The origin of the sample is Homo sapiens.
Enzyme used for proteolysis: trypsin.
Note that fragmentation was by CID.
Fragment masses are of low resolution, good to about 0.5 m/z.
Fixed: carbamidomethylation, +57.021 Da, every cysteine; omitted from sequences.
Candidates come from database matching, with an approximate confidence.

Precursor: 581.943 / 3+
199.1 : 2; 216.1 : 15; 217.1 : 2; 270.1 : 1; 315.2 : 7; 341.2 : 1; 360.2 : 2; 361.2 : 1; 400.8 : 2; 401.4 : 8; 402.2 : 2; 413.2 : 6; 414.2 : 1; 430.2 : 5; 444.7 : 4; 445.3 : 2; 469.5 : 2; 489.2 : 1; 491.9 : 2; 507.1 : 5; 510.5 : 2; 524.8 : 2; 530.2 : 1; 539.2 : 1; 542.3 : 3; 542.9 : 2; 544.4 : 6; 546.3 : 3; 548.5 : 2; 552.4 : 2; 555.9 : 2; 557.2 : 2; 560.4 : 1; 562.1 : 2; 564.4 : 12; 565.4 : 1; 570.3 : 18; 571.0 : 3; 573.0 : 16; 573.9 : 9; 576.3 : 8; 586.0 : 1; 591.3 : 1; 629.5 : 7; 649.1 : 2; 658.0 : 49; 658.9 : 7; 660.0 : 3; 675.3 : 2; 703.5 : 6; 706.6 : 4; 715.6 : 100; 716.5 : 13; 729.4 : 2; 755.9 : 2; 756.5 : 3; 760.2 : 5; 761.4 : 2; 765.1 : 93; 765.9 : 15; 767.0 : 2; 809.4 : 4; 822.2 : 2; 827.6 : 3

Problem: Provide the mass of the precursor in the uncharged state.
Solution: The calculation (m/z − 1.00728) × 3 returns 1742.807 Da.

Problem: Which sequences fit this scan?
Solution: INSDGSSTSYADSVKGR
Conf.: high, 99%
Runners-up: none found

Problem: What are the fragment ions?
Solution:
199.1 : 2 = unassigned; 216.1 : 15 = unassigned; 217.1 : 2 = unassigned; 270.1 : 1 = unassigned; 315.2 : 7 = b3; 341.2 : 1 = unassigned; 360.2 : 2 = unassigned; 361.2 : 1 = unassigned; 400.8 : 2 = unassigned; 401.4 : 8 = unassigned; 402.2 : 2 = unassigned; 413.2 : 6 = b4-NH3; 414.2 : 1 = b4-NH3 13C; 430.2 : 5 = b4; 444.7 : 4 = unassigned; 445.3 : 2 = unassigned; 469.5 : 2 = unassigned; 489.2 : 1 = unassigned; 491.9 : 2 = unassigned; 507.1 : 5 = unassigned; 510.5 : 2 = unassigned; 524.8 : 2 = unassigned; 530.2 : 1 = unassigned; 539.2 : 1 = unassigned; 542.3 : 3 = unassigned; 542.9 : 2 = unassigned; 544.4 : 6 = unassigned; 546.3 : 3 = y5; 548.5 : 2 = unassigned; 552.4 : 2 = unassigned; 555.9 : 2 = unassigned; 557.2 : 2 = unassigned; 560.4 : 1 = unassigned; 562.1 : 2 = unassigned; 564.4 : 12 = unassigned; 565.4 : 1 = unassigned; 570.3 : 18 = unassigned; 571.0 : 3 = unassigned; 573.0 : 16 = unassigned; 573.9 : 9 = unassigned; 576.3 : 8 = p-H2O(3+); 586.0 : 1 = unassigned; 591.3 : 1 = unassigned; 629.5 : 7 = y12(2+); 649.1 : 2 = unassigned; 658.0 : 49 = y13(2+); 658.9 : 7 = unassigned; 660.0 : 3 = unassigned; 675.3 : 2 = unassigned; 703.5 : 6 = unassigned; 706.6 : 4 = unassigned; 715.6 : 100 = y14(2+); 716.5 : 13 = unassigned; 729.4 : 2 = unassigned; 755.9 : 2 = unassigned; 756.5 : 3 = unassigned; 760.2 : 5 = unassigned; 761.4 : 2 = unassigned; 765.1 : 93 = unassigned; 765.9 : 15 = unassigned; 767.0 : 2 = unassigned; 809.4 : 4 = unassigned; 822.2 : 2 = unassigned; 827.6 : 3 = unassigned

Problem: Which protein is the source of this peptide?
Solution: Immunoglobulin heavy variable 3-74 (IGHV3-74, A0A0B4J1X5), residues 70 to 86.

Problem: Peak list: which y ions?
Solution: y5, y12, y13 and y14.

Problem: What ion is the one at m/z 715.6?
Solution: The peak at m/z 715.6 is y14(2+): the last 14 residues (DGSSTSYADSVKGR), charge 2+.

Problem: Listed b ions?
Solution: b3 and b4.